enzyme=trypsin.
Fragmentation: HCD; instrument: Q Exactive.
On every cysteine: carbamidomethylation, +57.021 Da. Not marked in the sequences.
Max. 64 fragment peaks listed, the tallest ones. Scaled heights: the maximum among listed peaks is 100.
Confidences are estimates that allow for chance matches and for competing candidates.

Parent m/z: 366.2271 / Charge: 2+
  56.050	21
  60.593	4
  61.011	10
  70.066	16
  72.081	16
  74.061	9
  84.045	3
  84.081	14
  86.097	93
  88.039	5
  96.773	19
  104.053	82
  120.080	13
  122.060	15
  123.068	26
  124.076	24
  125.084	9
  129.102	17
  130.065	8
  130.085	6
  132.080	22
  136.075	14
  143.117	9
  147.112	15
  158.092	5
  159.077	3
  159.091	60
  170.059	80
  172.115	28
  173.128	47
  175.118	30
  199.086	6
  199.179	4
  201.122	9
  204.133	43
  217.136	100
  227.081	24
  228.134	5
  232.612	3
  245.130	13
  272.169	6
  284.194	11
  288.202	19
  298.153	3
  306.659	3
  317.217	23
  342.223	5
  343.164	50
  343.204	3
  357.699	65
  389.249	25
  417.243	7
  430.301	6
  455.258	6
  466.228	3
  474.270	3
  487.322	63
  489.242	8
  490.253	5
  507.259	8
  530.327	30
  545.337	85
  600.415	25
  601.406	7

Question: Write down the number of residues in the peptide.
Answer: Peptide length = 7 residues.

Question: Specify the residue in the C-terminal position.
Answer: Lysine [K].

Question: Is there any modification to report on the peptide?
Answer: Nope.

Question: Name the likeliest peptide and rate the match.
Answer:
  MLGLIGK 99%

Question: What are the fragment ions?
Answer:
147.11,y1
204.13,y2
317.22,y3
430.30,y4
487.32,y5
245.13,b2
129.10,y1-18
130.09,y1-17
217.14,a2
284.19,int. LGL
84.08,immonium K-17
86.10,immonium L/I
104.05,immonium M

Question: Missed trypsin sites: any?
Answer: The peptide contains none.

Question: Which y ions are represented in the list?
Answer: y1, y2, y3, y4 and y5.